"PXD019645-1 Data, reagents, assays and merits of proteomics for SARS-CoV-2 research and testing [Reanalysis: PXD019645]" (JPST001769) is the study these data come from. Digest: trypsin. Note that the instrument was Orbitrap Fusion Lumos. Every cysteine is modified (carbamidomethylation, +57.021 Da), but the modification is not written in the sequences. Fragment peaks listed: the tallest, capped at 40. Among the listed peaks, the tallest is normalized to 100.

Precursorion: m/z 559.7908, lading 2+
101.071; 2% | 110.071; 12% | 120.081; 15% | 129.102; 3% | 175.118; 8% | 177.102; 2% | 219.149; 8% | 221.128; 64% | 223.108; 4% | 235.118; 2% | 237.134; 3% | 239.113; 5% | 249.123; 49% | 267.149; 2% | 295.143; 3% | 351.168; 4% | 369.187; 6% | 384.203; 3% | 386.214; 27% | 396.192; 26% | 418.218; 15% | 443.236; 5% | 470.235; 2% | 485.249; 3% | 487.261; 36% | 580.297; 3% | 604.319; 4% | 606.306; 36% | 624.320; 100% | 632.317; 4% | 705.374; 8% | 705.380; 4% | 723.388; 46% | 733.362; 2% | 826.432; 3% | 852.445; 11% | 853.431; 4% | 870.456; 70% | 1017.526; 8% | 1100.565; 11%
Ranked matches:
- TFFVHTPNR, probability 99%
Chemical formula: C52H75N15O13 | Bond coverage: 7 of 8 | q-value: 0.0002
Assignments: y1 at 175.12; y3 at 386.21; y4 at 487.26; y5 at 624.32; y6 at 723.39; y7 at 870.46; y8 at 1017.53; b2 at 249.12; b3 at 396.19; b5 at 632.32; b6 at 733.36; y3-NH3 at 369.19; y4-NH3 at 470.24; y5-H2O at 606.31; y6-H2O at 705.38; y7-H2O at 852.45; y7-NH3 at 853.43; a2 at 221.13; a5 at 604.32; a6 at 705.37; int VH at 237.13; int HT at 239.11; int FF-CO at 267.15; int FF at 295.14; int FVH at 384.20; int FVHT at 485.25; immonium H at 110.07; immonium F at 120.08